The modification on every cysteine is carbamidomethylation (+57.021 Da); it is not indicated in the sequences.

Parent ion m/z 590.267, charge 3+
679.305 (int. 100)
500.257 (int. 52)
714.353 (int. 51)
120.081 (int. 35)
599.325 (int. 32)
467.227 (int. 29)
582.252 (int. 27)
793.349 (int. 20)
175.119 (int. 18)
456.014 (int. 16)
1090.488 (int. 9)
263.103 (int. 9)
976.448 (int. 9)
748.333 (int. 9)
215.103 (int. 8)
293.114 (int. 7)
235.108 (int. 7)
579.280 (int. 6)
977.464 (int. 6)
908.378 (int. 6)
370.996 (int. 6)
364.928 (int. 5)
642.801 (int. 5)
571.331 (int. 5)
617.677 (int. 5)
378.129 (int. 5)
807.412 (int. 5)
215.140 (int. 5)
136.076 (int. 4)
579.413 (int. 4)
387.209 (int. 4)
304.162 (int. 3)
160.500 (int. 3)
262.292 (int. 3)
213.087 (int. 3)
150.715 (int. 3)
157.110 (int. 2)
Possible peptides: {"RQSQVDFDNPDYER": "confident"}
Modifications: none
Chemical formula: C74H109N23O28
Calculated mass: 1767.7812 Da
Explained intensity: 84%
Protein match: Hypoxia-inducible factor 1-alpha inhibitor (HIF1AN, Q9NWT6)
Protein positions: 238-251
Species: Homo sapiens
Peaks accounted for:
| m/z | ion |
|---|---|
| 120.081 | imm(F) |
| 136.076 | imm(Y) |
| 157.110 | y1-H2O |
| 175.119 | y1 |
| 213.087 | int PD |
| 215.103 | int VD |
| 235.108 | int DF-CO |
| 263.103 | int DF |
| 293.114 | int YE |
| 304.162 | y2 |
| 378.129 | int DFD |
| 467.227 | y3 |
| 500.257 | b4 |
| 571.331 | a5 |
| 582.252 | y4 |
| 599.325 | b5 |
| 679.305 | y5 |
| 714.353 | b6 |
| 793.349 | y6 |
| 908.378 | y7 |
| 976.448 | b8 |
| 1090.488 | b9 |

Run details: The sample comes from Homo sapiens. Fragmentation method: HCD.